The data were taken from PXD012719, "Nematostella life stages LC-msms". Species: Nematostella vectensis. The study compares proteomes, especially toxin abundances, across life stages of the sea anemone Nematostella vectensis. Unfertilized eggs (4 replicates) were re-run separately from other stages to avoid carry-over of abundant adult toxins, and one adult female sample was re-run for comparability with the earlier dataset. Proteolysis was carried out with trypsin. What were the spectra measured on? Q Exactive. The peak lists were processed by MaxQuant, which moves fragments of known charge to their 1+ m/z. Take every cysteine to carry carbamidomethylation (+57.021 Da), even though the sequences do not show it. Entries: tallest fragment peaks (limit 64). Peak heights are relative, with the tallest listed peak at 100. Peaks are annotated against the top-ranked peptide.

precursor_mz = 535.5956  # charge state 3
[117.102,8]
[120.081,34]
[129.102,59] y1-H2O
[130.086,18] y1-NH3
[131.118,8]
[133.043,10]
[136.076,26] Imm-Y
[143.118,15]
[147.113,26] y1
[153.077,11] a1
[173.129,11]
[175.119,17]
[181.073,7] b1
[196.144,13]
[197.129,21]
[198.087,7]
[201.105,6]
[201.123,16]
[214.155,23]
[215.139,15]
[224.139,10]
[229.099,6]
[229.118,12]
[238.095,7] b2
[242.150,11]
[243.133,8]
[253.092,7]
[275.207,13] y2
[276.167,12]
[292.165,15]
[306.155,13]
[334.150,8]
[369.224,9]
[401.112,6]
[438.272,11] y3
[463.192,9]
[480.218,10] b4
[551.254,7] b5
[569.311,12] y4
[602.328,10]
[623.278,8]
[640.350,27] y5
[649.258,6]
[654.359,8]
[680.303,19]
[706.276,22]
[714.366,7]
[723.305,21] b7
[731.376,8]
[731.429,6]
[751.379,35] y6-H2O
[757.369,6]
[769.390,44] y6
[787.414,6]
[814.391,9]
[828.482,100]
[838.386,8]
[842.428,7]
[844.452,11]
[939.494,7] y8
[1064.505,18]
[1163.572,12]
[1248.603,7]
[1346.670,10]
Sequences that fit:
#1 (carb)-HGIEADGIEAMYKK (fairly confident)
Molecular formula: C69H109N19O23S | Calculated mass: 1603.7664 Da | Precursor mass error: -0.9 ppm | Bonds covered: 12 of 13 | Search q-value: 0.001 | Protein's organism: Nematostella vectensis | Order taken from the database: I3-E4